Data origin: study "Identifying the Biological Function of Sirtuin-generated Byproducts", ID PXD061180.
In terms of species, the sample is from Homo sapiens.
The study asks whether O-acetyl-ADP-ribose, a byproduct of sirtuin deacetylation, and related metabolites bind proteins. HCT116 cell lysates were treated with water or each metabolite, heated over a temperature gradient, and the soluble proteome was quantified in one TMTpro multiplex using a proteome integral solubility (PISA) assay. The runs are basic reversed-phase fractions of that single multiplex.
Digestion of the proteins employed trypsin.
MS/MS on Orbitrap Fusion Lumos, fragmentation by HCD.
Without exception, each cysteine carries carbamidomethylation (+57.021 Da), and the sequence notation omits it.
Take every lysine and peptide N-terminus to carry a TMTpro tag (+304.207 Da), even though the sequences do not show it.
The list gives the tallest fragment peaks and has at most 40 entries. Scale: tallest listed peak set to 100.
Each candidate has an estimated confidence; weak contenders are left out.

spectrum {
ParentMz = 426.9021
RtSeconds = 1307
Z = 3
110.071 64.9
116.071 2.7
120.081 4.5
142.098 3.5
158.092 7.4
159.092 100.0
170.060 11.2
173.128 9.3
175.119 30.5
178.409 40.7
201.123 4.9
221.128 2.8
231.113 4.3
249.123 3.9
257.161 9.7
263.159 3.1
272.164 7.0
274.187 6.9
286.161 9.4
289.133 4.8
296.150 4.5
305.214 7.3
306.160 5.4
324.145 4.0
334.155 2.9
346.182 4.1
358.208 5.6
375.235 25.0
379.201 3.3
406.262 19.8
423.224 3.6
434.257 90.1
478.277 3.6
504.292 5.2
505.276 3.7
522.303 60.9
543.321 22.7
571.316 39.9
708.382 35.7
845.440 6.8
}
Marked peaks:
110.071 imm. H
120.081 imm. F
158.092 y1-NH3
159.092 imm. W
173.128 internal TV-CO
175.119 y1
201.123 internal TV
221.128 internal FT-CO
231.113 internal FT-H2O
249.123 internal FT
257.161 y2-NH3
274.187 y2
286.161 b2^2
296.150 internal HW-CO
305.214 intact tag
306.160 internal WF-CO
324.145 internal HW
334.155 internal WF
346.182 y5-NH3^2
358.208 y3-NH3
375.235 y3
379.201 b3^2
406.262 a1
423.224 y6^2
434.257 b1
504.292 y4-H2O
505.276 y4-NH3
522.303 y4
543.321 a2
571.316 b2
708.382 y5
845.440 y6
Proposed peptides:
1) EHWFTVR - 99%
Modifications: only the fixed ones
Precursor error: +0.3 ppm
Share of listed intensity explained: 89%
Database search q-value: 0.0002
Observed mass: 1277.684 Da
Residues the ladder does not order: none